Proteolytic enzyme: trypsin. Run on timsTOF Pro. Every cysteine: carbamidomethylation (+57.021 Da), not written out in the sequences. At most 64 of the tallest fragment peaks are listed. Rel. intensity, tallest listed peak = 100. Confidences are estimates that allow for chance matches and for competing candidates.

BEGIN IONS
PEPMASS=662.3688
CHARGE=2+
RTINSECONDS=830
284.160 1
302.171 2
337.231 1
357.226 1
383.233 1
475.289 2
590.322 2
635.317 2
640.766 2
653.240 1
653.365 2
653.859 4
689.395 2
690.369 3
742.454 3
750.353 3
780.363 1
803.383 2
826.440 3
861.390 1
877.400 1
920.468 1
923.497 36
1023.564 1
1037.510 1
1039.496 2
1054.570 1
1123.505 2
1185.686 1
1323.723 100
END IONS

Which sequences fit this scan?
LSTVPHVDAVASK
Probability correct: 0.99
Other possibilities: nothing close

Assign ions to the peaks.
1323.723 [p]; 923.497 [y9]; 653.859 [p-NH3²⁺]; 826.440 [y8]; 475.289 [y5]; 302.171 [b3]; 590.322 [y6]; 689.395 [y7]; 653.365 [p-H2O²⁺]; 284.160 [b3-H2O]; 920.468 [b9]; 383.233 [b4-H2O]

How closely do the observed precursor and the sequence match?
The error is +2.7 ppm relative to the theoretical m/z of 662.3670.